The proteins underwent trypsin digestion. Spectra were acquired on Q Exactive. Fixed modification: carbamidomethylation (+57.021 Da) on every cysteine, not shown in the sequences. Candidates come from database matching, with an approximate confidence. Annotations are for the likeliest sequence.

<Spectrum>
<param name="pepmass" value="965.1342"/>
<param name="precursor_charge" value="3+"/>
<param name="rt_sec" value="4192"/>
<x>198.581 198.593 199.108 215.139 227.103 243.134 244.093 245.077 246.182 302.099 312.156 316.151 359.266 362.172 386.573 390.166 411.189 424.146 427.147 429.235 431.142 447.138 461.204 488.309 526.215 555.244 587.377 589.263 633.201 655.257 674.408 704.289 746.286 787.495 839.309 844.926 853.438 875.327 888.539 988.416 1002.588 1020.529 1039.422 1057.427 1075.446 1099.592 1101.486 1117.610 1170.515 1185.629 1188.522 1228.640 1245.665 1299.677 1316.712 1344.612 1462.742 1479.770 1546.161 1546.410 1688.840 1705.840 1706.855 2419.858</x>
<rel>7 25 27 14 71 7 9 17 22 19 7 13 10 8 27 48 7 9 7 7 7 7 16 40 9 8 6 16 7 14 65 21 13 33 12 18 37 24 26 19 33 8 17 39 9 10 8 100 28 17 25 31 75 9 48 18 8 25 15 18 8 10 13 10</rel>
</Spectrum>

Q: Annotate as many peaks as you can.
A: 246.18 y2 +VK, 359.27 y3 +I, 488.31 y4 +E, 587.38 y5 +V, 674.41 y6 +S, 787.50 y7 +L, 888.54 y8 +T, 1002.59 y9 +N, 1117.61 y10 +D, 1245.67 y11 +Q, 1316.71 y12 +A, 1479.77 y13 +Y, 853.44 y15^2+ +PE, 243.13 b2 +EL, 875.33 b8, 988.42 b9 +L, 1075.45 b10 +S, 1188.52 b11 +L, 1099.59 y10-H2O, 1228.64 y11-NH3, 1299.68 y12-NH3, 1462.74 y13-NH3, 1688.84 y15-NH3, 844.93 y15-NH3^2+, 411.19 b4-H2O, 526.22 b5-H2O, 655.26 b6-H2O, 1057.43 b10-H2O, 1170.52 b11-H2O, 215.14 a2, 199.11 int. PE-CO, 227.10 int. PE, 244.09 int. QD, 245.08 int. ED, 302.10 int. GED, 316.15 int. SDL, 390.17 int. PEY, 429.24 int. DLSL, 431.14 int. GEDE, 447.14 int. DESD, 461.20 int. PEYA, 589.26 int. PEYAQ, 704.29 int. PEYAQD

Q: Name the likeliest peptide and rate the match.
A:
1) ELGEDESDLSLPEYAQDNTLSVEIVK [confident, 99%]

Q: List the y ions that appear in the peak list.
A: y2, y3, y4, y5, y6, y7, y8, y9, y10, y11, y12, y13 and y15.

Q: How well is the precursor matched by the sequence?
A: The calculated m/z equals 965.1327; accordingly, the error equals +1.5 ppm.

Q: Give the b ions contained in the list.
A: b2, b8, b9, b10 and b11.